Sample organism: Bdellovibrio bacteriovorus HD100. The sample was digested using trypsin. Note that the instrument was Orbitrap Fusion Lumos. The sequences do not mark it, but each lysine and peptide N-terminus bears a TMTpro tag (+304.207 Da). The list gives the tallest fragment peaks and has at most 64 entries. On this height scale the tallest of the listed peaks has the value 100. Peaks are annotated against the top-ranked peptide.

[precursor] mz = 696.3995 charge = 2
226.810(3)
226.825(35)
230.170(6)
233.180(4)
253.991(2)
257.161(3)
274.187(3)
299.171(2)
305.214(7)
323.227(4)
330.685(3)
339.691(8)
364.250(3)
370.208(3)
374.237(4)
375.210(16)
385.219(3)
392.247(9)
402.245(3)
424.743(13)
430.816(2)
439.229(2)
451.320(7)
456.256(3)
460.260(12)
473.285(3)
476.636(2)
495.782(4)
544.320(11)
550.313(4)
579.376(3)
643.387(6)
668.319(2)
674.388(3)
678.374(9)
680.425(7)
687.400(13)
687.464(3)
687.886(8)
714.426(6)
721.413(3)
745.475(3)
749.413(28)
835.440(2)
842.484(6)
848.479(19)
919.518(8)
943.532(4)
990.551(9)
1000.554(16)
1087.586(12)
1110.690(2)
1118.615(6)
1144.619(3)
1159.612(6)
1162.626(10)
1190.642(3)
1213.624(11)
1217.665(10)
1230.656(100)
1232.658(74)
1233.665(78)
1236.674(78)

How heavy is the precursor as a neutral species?
Using (m/z − 1.00728) × 2, the mass is 1390.784 Da.

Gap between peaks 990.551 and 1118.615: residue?
gap=128.064; residue=glutamine (Q); residue mass=128.059

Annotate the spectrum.
* 274.187 = y(2)
* 402.245 = y(3)
* 473.285 = y(4)
* 544.320 = y(5)
* 643.387 = y(6)
* 714.426 = y(7)
* 842.484 = y(8)
* 943.532 = y(9)
* 1000.554 = y(10)
* 392.247 = b(1)
* 550.313 = b(3)
* 678.374 = b(4)
* 749.413 = b(5)
* 848.479 = b(6)
* 919.518 = b(7)
* 990.551 = b(8)
* 1118.615 = b(9)
* 257.161 = y(2)-NH3
* 385.219 = y(3)-NH3
* 456.256 = y(4)-NH3
* 364.250 = a(1)
* 721.413 = a(5)
* 687.400 = parent-H2O^2
* 687.886 = parent-NH3^2
* 299.171 = int. QAV
* 370.208 = int. QAVA
* 305.214 = intact tag

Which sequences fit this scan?
  SGTQAVAAQVR [very strong]

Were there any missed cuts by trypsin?
None.

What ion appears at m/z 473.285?
That peak, m/z 473.285, is y(4): the last 4 residues (AQVR), charge 1+.